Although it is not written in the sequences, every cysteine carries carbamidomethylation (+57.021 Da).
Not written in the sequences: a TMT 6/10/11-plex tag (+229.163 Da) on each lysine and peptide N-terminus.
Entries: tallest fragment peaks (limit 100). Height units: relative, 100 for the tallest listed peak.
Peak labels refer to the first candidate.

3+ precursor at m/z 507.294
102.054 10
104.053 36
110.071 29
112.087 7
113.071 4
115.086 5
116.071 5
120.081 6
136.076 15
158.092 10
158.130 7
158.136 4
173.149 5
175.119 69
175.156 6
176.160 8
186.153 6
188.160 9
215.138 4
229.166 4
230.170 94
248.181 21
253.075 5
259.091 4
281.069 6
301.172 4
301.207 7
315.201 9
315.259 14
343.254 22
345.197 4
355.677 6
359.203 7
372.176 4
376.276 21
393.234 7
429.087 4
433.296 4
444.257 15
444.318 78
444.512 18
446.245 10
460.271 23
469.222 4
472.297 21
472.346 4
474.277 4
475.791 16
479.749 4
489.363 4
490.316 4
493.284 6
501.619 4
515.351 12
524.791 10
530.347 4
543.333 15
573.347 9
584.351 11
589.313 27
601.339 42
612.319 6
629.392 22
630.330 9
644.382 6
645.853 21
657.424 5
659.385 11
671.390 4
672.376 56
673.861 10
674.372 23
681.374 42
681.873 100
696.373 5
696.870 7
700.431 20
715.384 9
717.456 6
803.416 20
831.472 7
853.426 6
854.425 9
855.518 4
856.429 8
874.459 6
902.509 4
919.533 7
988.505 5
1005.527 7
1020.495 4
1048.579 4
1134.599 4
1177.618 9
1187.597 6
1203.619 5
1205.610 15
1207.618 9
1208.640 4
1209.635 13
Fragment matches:
175.119	y1 +R
717.456	y4 +ANK
919.533	y6 +AM
460.271	y6^2+
1048.579	y7 +E
524.791	y7^2+
1177.618	y8 +E
589.313	y8^2+
343.254	b1 +L
472.297	b2 +E
601.339	b3 +E
672.376	b4 +A
803.416	b5 +M
874.459	b6 +A
988.505	b7 +N
158.092	y1-NH3
515.351	y2-NH3
629.392	y3-NH3
315.201	y3-NH3^2+
700.431	y4-NH3
831.472	y5-NH3
902.509	y6-NH3
315.259	a1
573.347	a3
644.382	a4
501.619	precursor-NH3^3+
102.054	E immonium
104.053	M immonium
112.087	R-NH3 immonium
230.170	tag ion
Sequence: LEEAMANKR
Assignment confidence: 0.99
Modified residues: only the fixed ones
Theoretical neutral mass: 1518.8594 Da
Share of listed intensity explained: 44%
Protein match: Glutathione S-transferase omega-1 (Gsto1, Q9Z339)
Location: 153-161
Organism: Rattus norvegicus
Neutral mass: 1518.860 Da

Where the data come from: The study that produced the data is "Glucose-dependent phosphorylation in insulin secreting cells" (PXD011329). The biological material was derived from Rattus norvegicus. Sample details: strain: INS-1E; material: cell lysate; medium: Krebs-Ringer bicarbonate HEPES buffer; multiplexed conditions: high glucose 16.7 mM and low glucose 2.5 mM at 5, 30 and 60 min. Enzymatic digestion was performed using trypsin. Measurements were performed with LTQ Orbitrap Elite as the instrument.